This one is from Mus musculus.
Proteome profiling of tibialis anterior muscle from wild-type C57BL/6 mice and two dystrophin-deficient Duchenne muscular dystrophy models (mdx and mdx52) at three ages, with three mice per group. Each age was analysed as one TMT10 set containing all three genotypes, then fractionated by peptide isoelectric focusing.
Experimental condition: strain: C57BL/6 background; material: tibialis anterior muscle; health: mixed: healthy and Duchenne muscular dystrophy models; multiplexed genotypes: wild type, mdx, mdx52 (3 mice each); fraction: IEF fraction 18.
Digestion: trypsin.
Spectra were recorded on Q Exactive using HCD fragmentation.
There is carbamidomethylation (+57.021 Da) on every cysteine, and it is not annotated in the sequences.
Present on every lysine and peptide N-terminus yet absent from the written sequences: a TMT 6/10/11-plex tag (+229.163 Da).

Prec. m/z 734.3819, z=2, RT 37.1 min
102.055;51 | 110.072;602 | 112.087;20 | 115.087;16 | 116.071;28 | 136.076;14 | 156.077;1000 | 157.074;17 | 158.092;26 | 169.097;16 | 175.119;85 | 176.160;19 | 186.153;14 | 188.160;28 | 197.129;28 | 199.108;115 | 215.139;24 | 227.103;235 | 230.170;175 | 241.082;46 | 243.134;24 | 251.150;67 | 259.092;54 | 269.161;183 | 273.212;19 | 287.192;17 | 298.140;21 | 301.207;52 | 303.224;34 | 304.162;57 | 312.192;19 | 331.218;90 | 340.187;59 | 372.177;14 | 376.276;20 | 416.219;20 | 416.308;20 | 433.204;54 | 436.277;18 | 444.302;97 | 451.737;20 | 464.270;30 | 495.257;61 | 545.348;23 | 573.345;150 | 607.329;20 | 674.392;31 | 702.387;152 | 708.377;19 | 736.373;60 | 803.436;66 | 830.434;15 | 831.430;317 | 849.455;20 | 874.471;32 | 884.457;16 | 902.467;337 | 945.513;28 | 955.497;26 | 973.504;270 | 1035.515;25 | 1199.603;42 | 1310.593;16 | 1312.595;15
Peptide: TIEEEAAPEIH, secure
Monoisotopic mass: 1466.7456 Da; Error: +2.5 ppm; Explained intensity: 85%; Protein match: Voltage-dependent L-type calcium channel subunit alpha-1S (Cacna1s, Q02789); Residues: 1561-1571; Peptide ends: one end was not made by the enzyme
Matched peaks: 102.055 [immonium E], 110.072 [immonium H], 156.077 [y1], 169.097 [int(AP)], 199.108 [int(PE-CO)], 215.139 [int(IE-CO)], 227.103 [int(PE)], 230.170 [intact tag], 241.082 [int(EE-H2O)], 243.134 [int(IE)], 251.150 [y2-H2O], 259.092 [int(EE)], 269.161 [y2], 298.140 [int(APE)], 303.224 [a1], 331.218 [b1], 340.187 [int(PEI)], 372.177 [int(IEE)], 416.308 [a2], 444.302 [b2], 495.257 [y4], 545.348 [a3], 573.345 [b3], 674.392 [a4], 702.387 [b4], 803.436 [a5], 831.430 [b5], 874.471 [a6], 884.457 [b6-H2O], 902.467 [b6], 945.513 [a7], 955.497 [b7-H2O], 973.504 [b7], 1199.603 [b9]